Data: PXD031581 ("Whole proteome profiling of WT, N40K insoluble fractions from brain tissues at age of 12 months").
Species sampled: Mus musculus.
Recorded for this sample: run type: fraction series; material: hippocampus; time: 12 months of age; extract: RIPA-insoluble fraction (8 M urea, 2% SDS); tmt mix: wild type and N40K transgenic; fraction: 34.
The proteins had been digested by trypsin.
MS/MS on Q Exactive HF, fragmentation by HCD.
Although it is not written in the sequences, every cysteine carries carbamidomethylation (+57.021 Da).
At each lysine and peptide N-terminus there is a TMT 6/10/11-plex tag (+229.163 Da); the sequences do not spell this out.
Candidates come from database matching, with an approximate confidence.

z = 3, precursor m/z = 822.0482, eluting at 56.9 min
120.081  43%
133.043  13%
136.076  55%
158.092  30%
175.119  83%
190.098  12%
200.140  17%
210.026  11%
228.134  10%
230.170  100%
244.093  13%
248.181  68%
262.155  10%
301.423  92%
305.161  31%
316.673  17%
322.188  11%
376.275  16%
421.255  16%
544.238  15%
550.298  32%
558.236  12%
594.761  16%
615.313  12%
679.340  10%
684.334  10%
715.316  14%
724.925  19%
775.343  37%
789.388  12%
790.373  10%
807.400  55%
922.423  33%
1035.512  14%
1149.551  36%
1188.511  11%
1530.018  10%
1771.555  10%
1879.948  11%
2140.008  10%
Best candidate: MRDCYCTVNLDQEEVFR [0.99]
Elemental formula: C100[13C]4H163N28[15N]O34S3 | Error: +1.8 ppm | Share of listed intensity explained: 69% | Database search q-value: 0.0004 | Protein's organism: Mus musculus | Neutral mass: 2463.123 Da
Fragment ions: {"120.081": "immonium F", "133.043": "immonium C(cam)", "136.076": "immonium Y", "158.092": "y1-NH3", "175.119": "y1", "200.140": "int NL-CO", "228.134": "int NL", "230.170": "tag ion", "244.093": "int DQ", "305.161": "y2-NH3", "316.673": "b3 2+", "322.188": "y2", "421.255": "y3", "550.298": "y4", "558.236": "b6 2+", "615.313": "b3-NH3", "679.340": "y5", "715.316": "b9 2+", "775.343": "b4-NH3", "789.388": "y6-H2O", "790.373": "y6-NH3", "807.400": "y6", "922.423": "y7", "1035.512": "y8", "1149.551": "y9"}